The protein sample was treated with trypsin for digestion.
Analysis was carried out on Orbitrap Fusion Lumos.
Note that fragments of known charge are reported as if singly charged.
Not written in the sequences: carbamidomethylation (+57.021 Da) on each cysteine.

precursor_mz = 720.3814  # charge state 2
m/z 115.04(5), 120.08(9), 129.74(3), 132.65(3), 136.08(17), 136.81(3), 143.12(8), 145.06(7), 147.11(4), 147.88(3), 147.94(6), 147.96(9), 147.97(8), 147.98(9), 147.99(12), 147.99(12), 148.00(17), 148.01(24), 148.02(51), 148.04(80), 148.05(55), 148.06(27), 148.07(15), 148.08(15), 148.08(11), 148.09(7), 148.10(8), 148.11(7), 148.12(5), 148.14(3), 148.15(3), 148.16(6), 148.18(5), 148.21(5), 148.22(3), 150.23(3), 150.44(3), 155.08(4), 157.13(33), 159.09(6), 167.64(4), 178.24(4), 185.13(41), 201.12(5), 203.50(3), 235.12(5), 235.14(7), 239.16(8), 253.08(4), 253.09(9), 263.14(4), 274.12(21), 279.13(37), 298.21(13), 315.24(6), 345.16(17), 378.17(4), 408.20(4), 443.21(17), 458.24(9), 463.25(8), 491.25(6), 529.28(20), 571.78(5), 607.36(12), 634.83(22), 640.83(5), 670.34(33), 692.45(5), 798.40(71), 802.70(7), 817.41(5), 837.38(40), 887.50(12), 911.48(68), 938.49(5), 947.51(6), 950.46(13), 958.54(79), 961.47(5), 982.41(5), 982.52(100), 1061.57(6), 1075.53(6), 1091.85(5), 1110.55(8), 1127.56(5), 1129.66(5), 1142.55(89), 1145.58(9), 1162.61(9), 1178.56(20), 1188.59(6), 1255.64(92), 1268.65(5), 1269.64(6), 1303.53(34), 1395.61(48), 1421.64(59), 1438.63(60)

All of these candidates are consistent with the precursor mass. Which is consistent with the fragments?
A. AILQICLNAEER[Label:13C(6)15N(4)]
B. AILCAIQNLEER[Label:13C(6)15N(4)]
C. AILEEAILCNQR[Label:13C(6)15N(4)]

It's B: AILCAIQNLEER[Label:13C(6)15N(4)].

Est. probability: 99%
Annotation: 443.21 y3 | 670.34 y5 | 798.40 y6 | 911.48 y7 | 982.52 y8 | 1142.55 y9 | 571.78 y9 2+ | 185.13 b2 | 298.21 b3 | 458.24 b4 | 529.28 b5 | 1255.64 b11 | 157.13 a2 | 345.16 internal-LCA